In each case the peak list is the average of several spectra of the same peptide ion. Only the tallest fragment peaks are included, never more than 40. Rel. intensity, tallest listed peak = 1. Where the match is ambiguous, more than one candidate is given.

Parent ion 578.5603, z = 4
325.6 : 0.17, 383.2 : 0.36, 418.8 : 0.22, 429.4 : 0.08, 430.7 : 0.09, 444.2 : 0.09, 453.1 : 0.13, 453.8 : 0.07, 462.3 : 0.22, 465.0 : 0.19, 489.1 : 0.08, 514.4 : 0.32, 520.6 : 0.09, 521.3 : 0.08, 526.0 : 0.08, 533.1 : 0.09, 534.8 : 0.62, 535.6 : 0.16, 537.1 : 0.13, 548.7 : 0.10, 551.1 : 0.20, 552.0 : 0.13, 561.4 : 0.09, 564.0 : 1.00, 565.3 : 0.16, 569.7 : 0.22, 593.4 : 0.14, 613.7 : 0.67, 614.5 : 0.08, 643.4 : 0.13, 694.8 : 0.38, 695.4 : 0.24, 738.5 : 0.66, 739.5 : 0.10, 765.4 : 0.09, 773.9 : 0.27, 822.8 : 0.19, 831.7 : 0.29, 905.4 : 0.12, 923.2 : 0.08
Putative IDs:
1) HHFEVDASYVVVAALGELAKR 99%
Molecular formula: C105H163N29O30
Backbone bonds with an ion: 10 of 20
Organism: Escherichia coli
Stretches of unproven order: H1-E4, A14-R21
Labelled peaks:
* 429.4 = y8²⁺
* 465.0 = y9²⁺
* 514.4 = y10²⁺
* 564.0 = y11²⁺
* 613.7 = y12²⁺
* 694.8 = y13²⁺
* 738.5 = y14²⁺
* 773.9 = y15²⁺
* 831.7 = y16²⁺
* 551.1 = b4
* 325.6 = b5²⁺
* 765.4 = b6
* 383.2 = b6²⁺
* 418.8 = b7²⁺
* 923.2 = b8
* 593.4 = b10²⁺
* 905.4 = b8-H2O
* 462.3 = b8²⁺ or b12³⁺

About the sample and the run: The sample was taken from Escherichia coli. MS/MS fragmentation: CID. Fragment m/z values are accurate only to about 0.5.